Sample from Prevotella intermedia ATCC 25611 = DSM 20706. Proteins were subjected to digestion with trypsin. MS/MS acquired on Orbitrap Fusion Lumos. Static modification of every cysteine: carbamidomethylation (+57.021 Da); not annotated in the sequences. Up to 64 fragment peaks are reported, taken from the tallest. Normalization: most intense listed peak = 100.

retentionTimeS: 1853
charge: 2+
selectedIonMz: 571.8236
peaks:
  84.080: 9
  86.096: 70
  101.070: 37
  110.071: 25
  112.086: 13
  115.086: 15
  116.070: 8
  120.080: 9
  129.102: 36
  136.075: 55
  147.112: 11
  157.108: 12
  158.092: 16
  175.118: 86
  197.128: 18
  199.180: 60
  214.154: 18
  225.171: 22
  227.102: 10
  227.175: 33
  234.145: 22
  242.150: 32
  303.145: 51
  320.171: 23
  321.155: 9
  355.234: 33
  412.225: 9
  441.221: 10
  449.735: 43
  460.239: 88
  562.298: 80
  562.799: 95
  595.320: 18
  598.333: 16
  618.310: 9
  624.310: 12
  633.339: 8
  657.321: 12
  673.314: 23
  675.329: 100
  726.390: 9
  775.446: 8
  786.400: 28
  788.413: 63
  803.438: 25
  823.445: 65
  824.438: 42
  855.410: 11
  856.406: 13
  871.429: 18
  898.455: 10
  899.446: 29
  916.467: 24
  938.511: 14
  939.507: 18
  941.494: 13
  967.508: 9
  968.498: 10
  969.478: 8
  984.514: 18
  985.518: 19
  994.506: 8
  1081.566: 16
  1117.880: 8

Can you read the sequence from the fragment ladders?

The precursor ion (m/z 571.8236, charge 2+) has a neutral mass of 1141.633 Da.

Stepping through the y ions from the C-terminus, beginning from water plus a proton (19.018):
y1 147.112: +128.094 = K
y2 234.145: +87.033 = S
y4 460.239: +226.094 = possibly E + P
y6 618.310: +158.071 = possibly A + S, or G + T
y7 675.329: +57.019 = G
y8 788.413: +113.084 = L/I
y9 916.467: +128.054 = Q
Taking the last y ion from MH+ leaves 226.17 = a gap consistent with L/I + L/I

Reading the b ions from the N-terminus, with a proton (1.007) as the start:
b2 227.175: +226.168 = a gap consistent with L/I + L/I
b3 355.234: +128.059 = Q

Sequence with mass gaps: [226.168]QLG[158.071][226.094]SK. I and L are not distinguished.

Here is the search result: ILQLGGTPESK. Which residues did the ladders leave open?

Gap 226.168 -> IL (226.168)
Gap 158.071 -> GT (158.069)
Gap 226.094 -> PE (226.095)
Whole peptide: calculated 1141.634 Da, measured 1141.633.

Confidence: 0.99
Ions assigned: imm K-NH3 (84.080) | imm L/I (86.096) | imm Q (101.070) | y1-H2O (129.102) | y1 (147.112) | a2 (199.180) | b2 (227.175) | y2 (234.145) | b3 (355.234) | y9-H2O^2 (449.735) | y4 (460.239) | y6 (618.310) | y7-H2O (657.321) | y7 (675.329) | y8 (788.413) | y9-H2O (898.455) | y9-NH3 (899.446) | y9 (916.467)
Probably co-isolated: YRPQFYLR [z=2] - y1 (175.118) | b2 (320.171) | y4 (598.333) | y5 (726.390) | y6 (823.445) | b6 (855.410) | b7 (968.498)